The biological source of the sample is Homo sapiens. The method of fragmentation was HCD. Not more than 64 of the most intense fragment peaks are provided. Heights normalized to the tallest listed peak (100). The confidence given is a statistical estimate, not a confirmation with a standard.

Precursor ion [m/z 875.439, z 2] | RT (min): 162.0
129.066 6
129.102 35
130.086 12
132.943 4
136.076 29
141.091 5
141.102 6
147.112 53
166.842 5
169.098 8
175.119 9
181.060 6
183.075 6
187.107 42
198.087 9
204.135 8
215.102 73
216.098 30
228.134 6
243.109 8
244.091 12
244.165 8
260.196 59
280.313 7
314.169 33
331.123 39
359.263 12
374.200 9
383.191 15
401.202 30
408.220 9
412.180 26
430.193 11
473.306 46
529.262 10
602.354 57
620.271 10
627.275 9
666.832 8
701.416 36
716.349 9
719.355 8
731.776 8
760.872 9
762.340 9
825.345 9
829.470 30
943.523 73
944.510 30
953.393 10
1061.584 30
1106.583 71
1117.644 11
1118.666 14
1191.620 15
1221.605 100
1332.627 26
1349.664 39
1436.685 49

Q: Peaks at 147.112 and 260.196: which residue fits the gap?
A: The interval measures 113.084 and matches leucine or isoleucine (L/I), residue mass 113.084.

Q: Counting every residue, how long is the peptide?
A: It contains 15 residues.

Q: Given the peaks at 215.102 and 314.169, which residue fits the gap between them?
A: Delta = 99.067; match: valine (V) (residue mass 99.068).

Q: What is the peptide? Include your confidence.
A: VDVSQDYNQVENVIK
Match confidence: 99%

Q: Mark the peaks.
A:
1221.605,y10+
215.102,b2+
943.523,y8+
1106.583,y9+
260.196,y2+
602.354,y5+
147.112,y1+
1436.685,y12+
473.306,y4+
187.107,a2+
331.123,SQD internal
1349.664,y11+
701.416,y6+
129.102,y1-H2O+
314.169,b3+
829.470,y7+
216.098,SQ internal
401.202,b4+
136.076,imm. Y
1332.627,y11-NH3+
383.191,b4-H2O+
130.086,y1-NH3+
244.091,QD internal
359.263,y3+
430.193,DVSQ internal
529.262,b5+
198.087,SQ-H2O internal
243.109,NQ internal
228.134,QV internal